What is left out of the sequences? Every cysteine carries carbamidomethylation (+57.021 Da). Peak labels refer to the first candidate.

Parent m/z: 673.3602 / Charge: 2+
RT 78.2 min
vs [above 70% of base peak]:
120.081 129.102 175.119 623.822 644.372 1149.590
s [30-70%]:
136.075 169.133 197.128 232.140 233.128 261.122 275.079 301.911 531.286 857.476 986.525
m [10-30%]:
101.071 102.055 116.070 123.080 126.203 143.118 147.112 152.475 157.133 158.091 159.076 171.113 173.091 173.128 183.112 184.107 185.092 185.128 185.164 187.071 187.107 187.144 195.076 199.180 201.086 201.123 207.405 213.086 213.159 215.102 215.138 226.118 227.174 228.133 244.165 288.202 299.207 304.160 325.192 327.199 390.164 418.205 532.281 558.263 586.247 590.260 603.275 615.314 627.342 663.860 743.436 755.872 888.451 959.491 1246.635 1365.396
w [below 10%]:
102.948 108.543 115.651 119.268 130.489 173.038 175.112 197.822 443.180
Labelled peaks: y1+ at 175.119, y2+ at 232.140, y4+ at 418.205, y5+ at 531.286, y6+ at 644.372, y7+ at 743.436, y8+ at 857.476, y9+ at 986.525, y10+ at 1149.590, y11+ at 1246.635, y11++ at 623.822, b2+ at 197.128, b5+ at 603.275, y1-NH3+ at 158.091, y6-NH3+ at 627.342, y11-NH3++ at 615.314, b5-NH3+ at 586.247, a2+ at 169.133, int. NVL at 327.199, int. PYE at 390.164, Imm-E at 102.055, Imm-Y at 136.075
Likeliest peptide: VPYENVLLGEGR (confidence 99%)
Mass error: +1.5 ppm
Backbone bonds with an ion: 10 of 11
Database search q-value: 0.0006
Neutral mass: 1344.706 Da
Order taken from the database: G9-E10

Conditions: The proteins underwent trypsin digestion. The measurements were made on Q Exactive HF.